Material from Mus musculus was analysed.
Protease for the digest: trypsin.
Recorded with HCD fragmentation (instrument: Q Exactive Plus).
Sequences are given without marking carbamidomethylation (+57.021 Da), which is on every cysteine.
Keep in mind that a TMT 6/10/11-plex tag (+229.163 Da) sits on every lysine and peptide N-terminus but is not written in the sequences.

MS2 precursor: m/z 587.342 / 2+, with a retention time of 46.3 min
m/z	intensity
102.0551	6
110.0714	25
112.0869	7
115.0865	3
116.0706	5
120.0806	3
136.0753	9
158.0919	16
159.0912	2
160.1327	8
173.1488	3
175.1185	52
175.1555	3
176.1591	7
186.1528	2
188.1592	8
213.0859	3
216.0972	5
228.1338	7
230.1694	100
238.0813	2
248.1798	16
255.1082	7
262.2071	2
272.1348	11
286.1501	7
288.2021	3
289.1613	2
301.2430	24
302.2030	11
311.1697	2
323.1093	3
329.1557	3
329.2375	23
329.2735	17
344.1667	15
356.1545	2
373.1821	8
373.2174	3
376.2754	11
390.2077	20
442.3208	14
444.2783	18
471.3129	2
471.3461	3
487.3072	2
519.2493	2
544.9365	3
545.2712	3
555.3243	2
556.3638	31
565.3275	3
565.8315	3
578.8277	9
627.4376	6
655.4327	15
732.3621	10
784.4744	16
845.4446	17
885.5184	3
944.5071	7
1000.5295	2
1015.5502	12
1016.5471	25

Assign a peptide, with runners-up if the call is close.
VINVETNR
Posterior probability: 0.99

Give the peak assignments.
[(175.12, "y1"), (289.16, "y2"), (390.21, "y3"), (519.25, "y4"), (732.36, "y6"), (845.44, "y7"), (329.24, "b1"), (442.32, "b2"), (556.36, "b3"), (655.43, "b4"), (784.47, "b5"), (885.52, "b6"), (158.09, "y1-NH3"), (272.13, "y2-NH3"), (373.18, "y3-NH3"), (301.24, "a1"), (627.44, "a4"), (578.83, "prec-NH3++"), (216.10, "internal-TN"), (228.13, "internal-IN"), (102.06, "Imm-E"), (112.09, "Imm-R-NH3"), (230.17, "whole tag")]